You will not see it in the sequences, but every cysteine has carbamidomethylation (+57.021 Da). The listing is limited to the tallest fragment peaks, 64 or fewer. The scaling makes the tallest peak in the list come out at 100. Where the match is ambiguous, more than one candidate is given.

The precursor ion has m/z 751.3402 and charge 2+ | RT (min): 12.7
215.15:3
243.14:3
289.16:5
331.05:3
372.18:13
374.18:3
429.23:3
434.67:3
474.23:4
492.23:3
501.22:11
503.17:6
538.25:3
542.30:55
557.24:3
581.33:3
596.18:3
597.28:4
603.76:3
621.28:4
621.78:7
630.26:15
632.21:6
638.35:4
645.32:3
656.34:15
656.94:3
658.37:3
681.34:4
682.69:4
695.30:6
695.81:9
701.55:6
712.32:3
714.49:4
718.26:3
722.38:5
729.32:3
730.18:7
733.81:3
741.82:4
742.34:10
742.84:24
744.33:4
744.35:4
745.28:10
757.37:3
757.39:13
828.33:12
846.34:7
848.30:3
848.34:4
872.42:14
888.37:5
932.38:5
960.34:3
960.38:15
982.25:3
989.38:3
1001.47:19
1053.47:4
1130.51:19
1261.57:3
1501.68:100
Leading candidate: LEEEEEITEHML
Confidence: 55%
Next best: none in contention
Neutral mass: 1500.666 Da
Explained peaks: 243.14 b2, 372.18 b3, 492.23 y8-H2O++, 501.22 b4, 621.28 y10-H2O++, 630.26 b5, 742.34 prec-H2O++, 742.84 prec-NH3++, 872.42 y7, 1001.47 y8, 1130.51 y9, 1501.68 prec

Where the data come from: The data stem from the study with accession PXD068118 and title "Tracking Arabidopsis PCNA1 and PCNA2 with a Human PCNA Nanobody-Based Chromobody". organism=Arabidopsis thaliana. Sample conditions: material: flower buds; genotype: pPCNA1-PCNA1-TagRFP expressing; treatment: pull-down with RFP-Trap; extract: formaldehyde cross-linked RFP-Trap immunoprecipitate. Protease for the digest: trypsin. These spectra were measured on timsTOF Pro 2.